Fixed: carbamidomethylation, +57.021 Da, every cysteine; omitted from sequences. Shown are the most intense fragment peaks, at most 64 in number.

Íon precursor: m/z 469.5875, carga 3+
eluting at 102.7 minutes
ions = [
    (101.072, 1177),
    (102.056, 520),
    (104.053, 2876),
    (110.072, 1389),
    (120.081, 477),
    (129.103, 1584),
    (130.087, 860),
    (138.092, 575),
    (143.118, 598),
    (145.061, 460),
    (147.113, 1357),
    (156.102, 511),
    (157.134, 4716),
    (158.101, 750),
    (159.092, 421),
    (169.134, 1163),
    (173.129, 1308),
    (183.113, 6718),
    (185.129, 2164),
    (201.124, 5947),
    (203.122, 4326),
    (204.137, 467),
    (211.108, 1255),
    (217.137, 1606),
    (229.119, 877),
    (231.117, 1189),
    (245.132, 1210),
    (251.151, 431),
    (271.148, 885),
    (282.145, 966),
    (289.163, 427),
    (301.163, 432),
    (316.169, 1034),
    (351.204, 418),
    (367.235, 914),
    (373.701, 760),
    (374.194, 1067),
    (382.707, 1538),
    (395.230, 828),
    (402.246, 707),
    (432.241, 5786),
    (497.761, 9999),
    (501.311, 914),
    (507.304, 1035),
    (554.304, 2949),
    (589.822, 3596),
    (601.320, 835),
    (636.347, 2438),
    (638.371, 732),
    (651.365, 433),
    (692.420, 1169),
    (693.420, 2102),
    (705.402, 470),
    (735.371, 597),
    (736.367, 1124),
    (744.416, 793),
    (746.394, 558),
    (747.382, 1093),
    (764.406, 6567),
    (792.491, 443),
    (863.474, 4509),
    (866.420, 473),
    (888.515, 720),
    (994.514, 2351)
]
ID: EVALMVQERFGK
Confidence: 99%
Calculated mass: 1405.7388 Da | Error: +1.3 ppm | Intensity explained: 74% | Protein's organism: Mus musculus | Precursor neutral mass: 1405.741 Da | Order not fixed by the main ion series: E1-V2
Marked peaks: 101.072 [imm(Q)], 102.056 [a1], 104.053 [imm(M)], 120.081 [imm(F)], 129.103 [y1-H2O], 130.087 [y1-NH3], 147.113 [y1], 157.134 [internal AL-CO], 185.129 [internal AL], 201.124 [a2], 203.122 [internal MV-CO], 204.137 [y2], 211.108 [b2-H2O], 217.137 [internal LM-CO], 229.119 [b2], 231.117 [internal MV], 245.132 [internal LM], 282.145 [b3-H2O], 316.169 [internal ALM], 351.204 [y3], 373.701 [y6-H2O 2+], 374.194 [y6-NH3 2+], 382.707 [y6 2+], 395.230 [b4-H2O], 432.241 [y7 2+], 497.761 [y8 2+], 507.304 [y4], 554.304 [y9 2+], 589.822 [y10 2+], 636.347 [y5], 746.394 [y6-H2O], 747.382 [y6-NH3], 764.406 [y6], 863.474 [y7], 994.514 [y8]
Probable co-eluting peptide: MGAQSVYHLHIHVLGGR/4 at m/z 469.50, with 289.163 [y3], 402.246 [y4], 501.311 [y5], 638.371 [y6], 888.515 [y8]

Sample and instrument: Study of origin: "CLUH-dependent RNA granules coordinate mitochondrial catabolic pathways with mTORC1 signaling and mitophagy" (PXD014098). organism=Mus musculus. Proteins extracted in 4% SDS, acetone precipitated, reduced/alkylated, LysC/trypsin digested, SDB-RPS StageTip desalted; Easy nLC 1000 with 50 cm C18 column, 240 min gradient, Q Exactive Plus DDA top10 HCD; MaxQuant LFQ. Conditions of this sample: material: primary hepatocytes; genotype: liver-specific Cluh knockout. Cleavage enzyme: trypsin. Peptide fragmentation: HCD.